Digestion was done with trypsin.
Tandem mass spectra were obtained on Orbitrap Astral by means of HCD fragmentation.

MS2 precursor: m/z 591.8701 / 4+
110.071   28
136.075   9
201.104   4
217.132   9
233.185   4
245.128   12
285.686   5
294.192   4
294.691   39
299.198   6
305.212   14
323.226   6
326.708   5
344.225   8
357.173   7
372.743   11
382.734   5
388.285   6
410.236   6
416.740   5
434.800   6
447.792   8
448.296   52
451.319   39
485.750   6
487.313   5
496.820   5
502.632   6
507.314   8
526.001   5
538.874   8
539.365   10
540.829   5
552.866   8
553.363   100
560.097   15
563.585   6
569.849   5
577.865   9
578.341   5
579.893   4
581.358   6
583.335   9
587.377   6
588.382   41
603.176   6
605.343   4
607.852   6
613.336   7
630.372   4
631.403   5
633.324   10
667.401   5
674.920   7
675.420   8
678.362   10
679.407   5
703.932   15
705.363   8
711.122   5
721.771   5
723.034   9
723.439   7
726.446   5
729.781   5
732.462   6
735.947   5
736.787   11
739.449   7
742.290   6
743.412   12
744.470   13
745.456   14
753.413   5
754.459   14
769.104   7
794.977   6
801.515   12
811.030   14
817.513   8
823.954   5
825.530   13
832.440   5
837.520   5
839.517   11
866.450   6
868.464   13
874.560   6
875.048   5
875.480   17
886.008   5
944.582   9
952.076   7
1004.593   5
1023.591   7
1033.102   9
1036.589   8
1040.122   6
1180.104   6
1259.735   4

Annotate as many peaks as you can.
451.319: y1, 588.382: y2, 294.691: y2²⁺, 344.225: y3²⁺, 744.470: y4, 372.743: y4²⁺, 1259.735: y9, 630.372: y9²⁺, 448.296: b3²⁺, 496.820: b4²⁺, 553.363: b5²⁺, 675.420: b7²⁺, 703.932: b8²⁺, 754.459: b9²⁺, 839.517: b11²⁺, 726.446: y11-H2O²⁺, 745.456: b9-H2O²⁺, 217.132: internal PF-CO, 245.128: internal PF, 613.336: internal PLPFGT, 110.071: imm H, 305.212: intact tag

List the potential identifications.
[TMTpro]-TGK[TMTpro]PLPFGTLGVHK[TMTpro] (high)

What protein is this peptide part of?
DNA ligase 3 (LIG3, P49916), residues 568 to 581.

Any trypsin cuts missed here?
Missed sites: 0.

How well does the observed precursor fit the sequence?
The m/z should be 591.8700 in theory, so the error is +0.1 ppm.

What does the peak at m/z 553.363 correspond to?
For m/z 553.363, the assignment is b5²⁺: the first 5 residues (TGKPL), charge 2+.